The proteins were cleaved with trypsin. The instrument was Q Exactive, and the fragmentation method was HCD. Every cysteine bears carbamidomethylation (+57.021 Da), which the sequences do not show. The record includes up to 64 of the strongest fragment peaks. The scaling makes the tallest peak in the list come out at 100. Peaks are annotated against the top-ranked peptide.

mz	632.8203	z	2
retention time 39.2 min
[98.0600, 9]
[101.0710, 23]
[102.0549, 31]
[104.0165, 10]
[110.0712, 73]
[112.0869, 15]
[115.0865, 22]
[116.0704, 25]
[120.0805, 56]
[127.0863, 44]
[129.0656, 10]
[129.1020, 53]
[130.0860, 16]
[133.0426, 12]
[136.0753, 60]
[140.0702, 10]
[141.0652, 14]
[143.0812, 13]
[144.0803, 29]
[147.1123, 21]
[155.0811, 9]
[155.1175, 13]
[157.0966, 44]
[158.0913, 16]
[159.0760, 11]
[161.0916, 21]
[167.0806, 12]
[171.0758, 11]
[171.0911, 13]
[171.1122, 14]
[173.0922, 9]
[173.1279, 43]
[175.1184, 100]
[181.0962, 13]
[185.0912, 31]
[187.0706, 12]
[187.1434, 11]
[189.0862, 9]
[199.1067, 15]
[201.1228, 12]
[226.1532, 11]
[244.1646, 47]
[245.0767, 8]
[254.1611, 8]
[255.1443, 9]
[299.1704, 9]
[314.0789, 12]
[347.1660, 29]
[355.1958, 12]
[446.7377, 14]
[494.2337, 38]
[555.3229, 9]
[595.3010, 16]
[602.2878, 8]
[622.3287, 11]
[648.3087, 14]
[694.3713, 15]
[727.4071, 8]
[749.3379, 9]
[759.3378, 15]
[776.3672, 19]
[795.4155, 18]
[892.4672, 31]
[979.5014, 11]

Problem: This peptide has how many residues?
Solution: Its length is 11 residues.

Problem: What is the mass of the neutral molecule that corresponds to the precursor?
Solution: The expression (m/z − 1.00728) × 2 evaluates to 1263.626 Da.

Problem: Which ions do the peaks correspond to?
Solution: {"112.0869": "R-NH3 immonium", "120.0805": "F immonium", "133.0426": "C(cam) immonium", "158.0913": "y1-NH3", "161.0916": "a2", "171.0758": "b2-H2O", "175.1184": "y1", "189.0862": "b2", "446.7377": "y7²⁺", "595.3010": "y4", "694.3713": "y5", "795.4155": "y6", "892.4672": "y7", "979.5014": "y8"}

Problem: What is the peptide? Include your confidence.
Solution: TSPSPTVCFLR - 0.99

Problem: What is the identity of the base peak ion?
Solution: That peak, m/z 175.1184, is y1: the last residue (R), charge 1+.

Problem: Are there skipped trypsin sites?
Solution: Missed cleavages: none.